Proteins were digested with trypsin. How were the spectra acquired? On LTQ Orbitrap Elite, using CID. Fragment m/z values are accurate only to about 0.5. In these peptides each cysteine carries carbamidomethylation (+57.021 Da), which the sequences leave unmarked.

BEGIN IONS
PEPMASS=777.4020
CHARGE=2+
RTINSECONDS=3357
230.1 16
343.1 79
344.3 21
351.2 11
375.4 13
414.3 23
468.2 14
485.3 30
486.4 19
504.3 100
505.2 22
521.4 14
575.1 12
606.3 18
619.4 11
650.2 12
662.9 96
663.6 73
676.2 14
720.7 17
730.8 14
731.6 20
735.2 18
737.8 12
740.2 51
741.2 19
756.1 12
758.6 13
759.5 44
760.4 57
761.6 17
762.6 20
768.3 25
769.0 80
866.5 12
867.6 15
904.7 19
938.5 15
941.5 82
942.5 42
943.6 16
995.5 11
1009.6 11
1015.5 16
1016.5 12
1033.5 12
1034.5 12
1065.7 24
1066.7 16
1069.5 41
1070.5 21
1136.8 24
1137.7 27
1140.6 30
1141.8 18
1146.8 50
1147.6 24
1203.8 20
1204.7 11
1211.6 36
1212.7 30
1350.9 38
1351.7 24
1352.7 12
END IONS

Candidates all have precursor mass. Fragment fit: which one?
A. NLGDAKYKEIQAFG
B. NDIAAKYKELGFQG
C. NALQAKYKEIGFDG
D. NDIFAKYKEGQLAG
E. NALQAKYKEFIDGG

Selected: B, NDIAAKYKELGFQG.

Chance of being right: 99%
Ion assignments: 504.3 y5-NH3 | 662.9 y12++ | 941.5 y8 | 343.1 b3 | 740.2 b13++ | 1146.8 b10 | 942.5 y8 M+1 | 1069.5 y9 | 1350.9 b12 | 1211.6 y11 | 485.3 b5 | 1212.7 y11 M+1 | 1140.6 y10 | 768.3 prec-H2O++ | 1147.6 b10 M+1 | 414.3 b4 | 505.2 y5-NH3 M+1 | 1070.5 y9 M+1 | 1203.8 b11 | 606.3 y11++ | 720.7 y13++ | 230.1 b2 | 1015.5 b9-H2O | 468.2 b5-NH3 | 521.4 y5 | 1033.5 b9 | 650.2 y6 | 1204.7 b11 M+1 | 351.2 y3